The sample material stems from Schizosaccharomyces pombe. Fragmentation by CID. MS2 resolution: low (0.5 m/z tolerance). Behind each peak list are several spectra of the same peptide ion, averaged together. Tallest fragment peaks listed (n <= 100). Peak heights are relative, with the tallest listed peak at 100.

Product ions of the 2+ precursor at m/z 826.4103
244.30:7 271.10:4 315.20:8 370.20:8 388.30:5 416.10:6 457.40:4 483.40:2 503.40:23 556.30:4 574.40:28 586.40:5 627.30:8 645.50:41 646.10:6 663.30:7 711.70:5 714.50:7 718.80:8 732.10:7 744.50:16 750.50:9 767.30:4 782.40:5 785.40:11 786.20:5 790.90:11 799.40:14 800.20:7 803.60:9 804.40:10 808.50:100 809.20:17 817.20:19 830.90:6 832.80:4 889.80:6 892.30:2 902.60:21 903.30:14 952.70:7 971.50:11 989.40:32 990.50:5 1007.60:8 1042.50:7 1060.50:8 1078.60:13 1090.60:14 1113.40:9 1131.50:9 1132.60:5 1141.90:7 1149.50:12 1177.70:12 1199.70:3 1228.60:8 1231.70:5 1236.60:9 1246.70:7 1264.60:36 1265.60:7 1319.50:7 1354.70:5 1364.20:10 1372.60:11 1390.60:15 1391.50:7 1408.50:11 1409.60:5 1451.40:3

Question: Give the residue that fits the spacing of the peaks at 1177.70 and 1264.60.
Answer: The gap amounts to 86.90; the matching residue is serine (S) at residue mass 87.03.

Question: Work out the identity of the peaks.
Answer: y2 (244.30), b3-H2O (271.10), y3 (315.20), b4-H2O (370.20), b4 (388.30), b5-H2O (457.40), y5 (503.40), y6-H2O (556.30), y6 (574.40), y7 (645.50), b7 (663.30), y8 (744.50), b8 (750.50), b9-NH3 (804.40), y10 (902.60), y11-H2O (971.50), y11 or b11-H2O (989.40), b11 (1007.60), b12-H2O (1060.50), b12 (1078.60), y12 (1090.60), b13 (1149.50), y13 (1177.70), b14 (1236.60), y14-H2O (1246.70), y14 (1264.60), y14 M+1 (1265.60)

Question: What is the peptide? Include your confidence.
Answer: NSSVSSTSASVAASTAPK
Match probability: 99%
Alternative assignments: -

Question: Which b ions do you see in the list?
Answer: b4, b7, b8, b11, b12, b13 and b14.

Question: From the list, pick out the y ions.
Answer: y2, y3, y5, y6, y7, y8, y10, y12, y13 and y14.

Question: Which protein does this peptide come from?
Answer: SWR1 complex bromodomain subunit bdf1 (bdf1, Q9Y7N0), residues 219 to 236.

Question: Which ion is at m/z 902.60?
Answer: mz=902.60; ion=y10; description=the last 10 residues (ASVAASTAPK), charge 1+